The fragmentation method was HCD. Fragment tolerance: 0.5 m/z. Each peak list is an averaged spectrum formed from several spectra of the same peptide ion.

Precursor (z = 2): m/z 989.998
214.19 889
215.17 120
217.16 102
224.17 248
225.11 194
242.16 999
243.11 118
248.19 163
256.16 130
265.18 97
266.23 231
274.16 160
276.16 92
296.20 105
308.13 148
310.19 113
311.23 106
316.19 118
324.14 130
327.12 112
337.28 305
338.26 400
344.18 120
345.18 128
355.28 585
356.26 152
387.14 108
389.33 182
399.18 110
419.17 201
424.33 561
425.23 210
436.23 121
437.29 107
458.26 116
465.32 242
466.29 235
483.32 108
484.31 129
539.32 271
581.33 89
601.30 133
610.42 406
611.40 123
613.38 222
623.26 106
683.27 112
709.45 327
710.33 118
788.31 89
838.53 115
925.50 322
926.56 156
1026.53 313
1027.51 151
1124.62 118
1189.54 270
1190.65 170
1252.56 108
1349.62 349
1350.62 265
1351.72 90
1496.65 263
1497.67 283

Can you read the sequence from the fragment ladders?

The precursor m/z of 989.998 at charge 2+ translates to a neutral mass of 1977.981 Da.

In the y series, reading runs from the C-terminus and begins at water plus a proton (19.018):
y? 266.23: +247.21 = a stretch of undetermined residues
y? 337.28: +71.05 = A
y? 424.33: +87.05 = S
y? 539.32: +114.99 = D
y? 610.42: +71.10 = A
y? 709.45: +99.03 = V
y? 838.53: +129.08 = E
y? 925.50: +86.97 = S
y? 1026.53: +101.03 = T
y? 1189.54: +163.01 = Y
y? 1349.62: +160.08 = a gap that could be C + G
y? 1496.65: +147.03 = F
From: last y ion; to: whole peptide (MH+); difference: 482.34 = a stretch of undetermined residues

b ions in order from the N-terminus, measured from a proton (1.007):
b2 242.16: +241.15 = a gap that could be K/Q + L/I
b3 355.28: +113.12 = L/I
b4 483.32: +128.04 = K/Q

Sequence with mass gaps: (241.15 Da)L(K/Q)F(160.08 Da)YTSEVADSA(247.21 Da). Any L could be I.

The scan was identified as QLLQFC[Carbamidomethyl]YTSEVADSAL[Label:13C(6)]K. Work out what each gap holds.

- QL: calculated 241.143, observed 241.15
- C[Carbamidomethyl]: calculated 160.031, observed 160.08
- L[Label:13C(6)]K: calculated 247.199, observed 247.21
Total: 1977.981 Da calculated, 1977.981 Da from the precursor.

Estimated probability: 99%
Identified fragments:
| m/z | ion |
|---|---|
| 242.16 | b2 |
| 214.19 | a2 |
| 355.28 | b3 |
| 424.33 | y4 |
| 610.42 | y6 |
| 338.26 | b3-NH3 |
| 1349.62 | y12 |
| 709.45 | y7 |
| 925.50 | y9 |
| 1026.53 | y10 |
| 337.28 | y3 |
| 1497.67 | y13 13C |
| 539.32 | y5 |
| 1189.54 | y11 |
| 1350.62 | y12 13C |
| 1496.65 | y13 |
| 224.17 | b2-H2O |
| 465.32 | b4-H2O |
| 266.23 | y2 |
| 613.38 | b5-NH3 |
| 425.23 | y4 13C |
| 1190.65 | y11 13C |
| 248.19 | y2-H2O |
| 926.56 | y9 13C |
| 356.26 | b3 13C |
| 1027.51 | y10 13C |
| 611.40 | y6 13C |
| 710.33 | y7 13C |
| 838.53 | y8 |
| 1252.56 | b10-H2O |
| 483.32 | b4 |